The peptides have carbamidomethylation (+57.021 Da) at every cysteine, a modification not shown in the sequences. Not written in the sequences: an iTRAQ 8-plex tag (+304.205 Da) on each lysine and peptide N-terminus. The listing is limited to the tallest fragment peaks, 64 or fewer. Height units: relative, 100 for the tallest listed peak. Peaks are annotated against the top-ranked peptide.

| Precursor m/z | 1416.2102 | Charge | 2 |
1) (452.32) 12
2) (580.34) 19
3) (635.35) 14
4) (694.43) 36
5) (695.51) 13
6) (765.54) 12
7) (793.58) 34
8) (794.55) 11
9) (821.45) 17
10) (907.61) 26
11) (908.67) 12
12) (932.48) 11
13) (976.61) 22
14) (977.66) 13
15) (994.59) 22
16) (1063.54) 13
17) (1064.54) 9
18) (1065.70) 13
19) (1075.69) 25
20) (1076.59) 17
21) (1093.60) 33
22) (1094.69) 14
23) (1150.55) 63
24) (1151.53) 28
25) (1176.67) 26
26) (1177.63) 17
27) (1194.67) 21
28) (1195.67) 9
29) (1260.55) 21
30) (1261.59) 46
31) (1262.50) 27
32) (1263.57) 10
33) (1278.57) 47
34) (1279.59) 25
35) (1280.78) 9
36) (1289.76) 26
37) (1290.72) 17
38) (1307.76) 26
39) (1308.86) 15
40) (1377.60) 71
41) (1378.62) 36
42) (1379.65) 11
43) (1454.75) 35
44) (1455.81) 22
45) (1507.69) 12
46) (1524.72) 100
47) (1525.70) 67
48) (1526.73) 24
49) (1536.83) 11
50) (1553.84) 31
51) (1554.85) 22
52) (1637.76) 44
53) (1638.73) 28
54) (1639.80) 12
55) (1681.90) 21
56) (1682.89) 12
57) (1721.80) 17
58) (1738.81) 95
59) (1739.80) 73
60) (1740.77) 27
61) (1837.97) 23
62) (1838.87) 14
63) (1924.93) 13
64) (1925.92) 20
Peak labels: y13 = 1524.72, y15 = 1738.81, y15 iso1 = 1739.80, y12 = 1377.60, y13 iso1 = 1525.70, y10 = 1150.55, y11 = 1278.57, y14 = 1637.76, y12 iso1 = 1378.62, b3 = 694.43, b10 = 1454.75, b4 = 793.58, b7 = 1093.60, b11 = 1553.84, y14 iso1 = 1638.73, y10 iso1 = 1151.53, b8-H2O = 1176.67, b9-H2O = 1289.76, b9 = 1307.76, b5 = 907.61, b7-H2O = 1075.69, y11 iso1 = 1279.59, y16 = 1837.97, b6 = 994.59, b6-H2O = 976.61, b10 iso1 = 1455.81, b11 iso1 = 1554.85, b12 = 1681.90, b8 = 1194.67, y11-H2O = 1260.55, b2 = 580.34, y7 = 821.45, y15-NH3 = 1721.80, b9 iso1 = 1308.86, b7 iso1 = 1094.69, y16 iso1 = 1838.87, y5 = 635.35, a7 = 1065.70, b6-H2O iso1 = 977.66, b3 iso1 = 695.51, y17 = 1924.93, y9 = 1063.54, b5 iso1 = 908.67, b1 = 452.32, a4 = 765.54, b12 iso1 = 1682.89, y13-NH3 = 1507.69, y8-NH3 = 932.48, b4 iso1 = 794.55, b11-NH3 = 1536.83, b8 iso1 = 1195.67, y9 iso1 = 1064.54
Peptide call: FQNVNSVTLFVQSNQGEEETTR
Match confidence: 99%
Modifications: only the fixed ones
Chemical formula: C114[13C]7H191N34[15N]O43
Theoretical neutral mass: 2830.4040 Da
Precursor error: +0.6 ppm
Share of listed intensity explained: 86%
Cleavages seen: 15 of 21
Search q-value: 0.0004
Order not fixed by the main ion series: N14-Q15, G16-E17, E18-R22

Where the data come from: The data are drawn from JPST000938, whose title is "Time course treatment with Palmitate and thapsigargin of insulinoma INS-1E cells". Sample source (organism): Rattus rattus. Cleaved with trypsin. Instrument: LTQ Orbitrap Velos (fragmentation by CID). Fragment tolerance: 0.5 m/z.